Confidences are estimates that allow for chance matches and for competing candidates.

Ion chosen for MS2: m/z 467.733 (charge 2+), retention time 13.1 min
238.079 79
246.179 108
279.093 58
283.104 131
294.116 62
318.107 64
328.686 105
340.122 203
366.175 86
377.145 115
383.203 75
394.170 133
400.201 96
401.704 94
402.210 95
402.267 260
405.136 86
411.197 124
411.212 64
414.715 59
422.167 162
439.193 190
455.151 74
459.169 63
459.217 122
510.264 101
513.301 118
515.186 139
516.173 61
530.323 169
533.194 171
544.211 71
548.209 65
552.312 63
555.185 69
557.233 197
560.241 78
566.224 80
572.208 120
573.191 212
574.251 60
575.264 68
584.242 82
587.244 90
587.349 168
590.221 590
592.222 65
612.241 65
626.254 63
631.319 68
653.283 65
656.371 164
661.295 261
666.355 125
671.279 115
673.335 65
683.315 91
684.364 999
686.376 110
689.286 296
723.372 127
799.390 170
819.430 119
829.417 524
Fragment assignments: y2 +VK at 246.179, y4 +GV at 402.267, y5 +Q at 530.323, y6 +G at 587.349, y7 +S[Dehydrated] at 656.371, y7^2 at 328.686, y8 +Y at 819.430, b2 +DY at 279.093, b4 +S[Dehydrated]G at 405.136, b5 +Q at 533.194, b6 +G at 590.221, b7 +V at 689.286, y5-NH3 at 513.301, y8-NH3^2 at 401.704, b5-H2O at 515.186, b5-NH3 at 516.173, b6-H2O at 572.208, b6-NH3 at 573.191, b7-H2O at 671.279, a4 at 377.145, precursor-NH3^2 at 459.217
Candidate sequences:
1) DYS[Dehydrated]GQGVVK [0.90]
Modified residues: dehydration on S3 | Molecular formula: C41H63N11O14 | Calculated monoisotopic mass: 933.4556 Da | Explained intensity: 38% | Protein match: WD repeat-containing protein 1 (WDR1, O75083) | Protein's organism: Homo sapiens | Neutral mass: 933.451 Da | Stretches of unproven order: V8-K9

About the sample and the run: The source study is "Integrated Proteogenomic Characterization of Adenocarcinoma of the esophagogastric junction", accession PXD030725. Sample origin: Homo sapiens. Conditions of this sample: material: esophagogastric junction tissue. The peptides result from digestion with trypsin. Instrument: autoflex.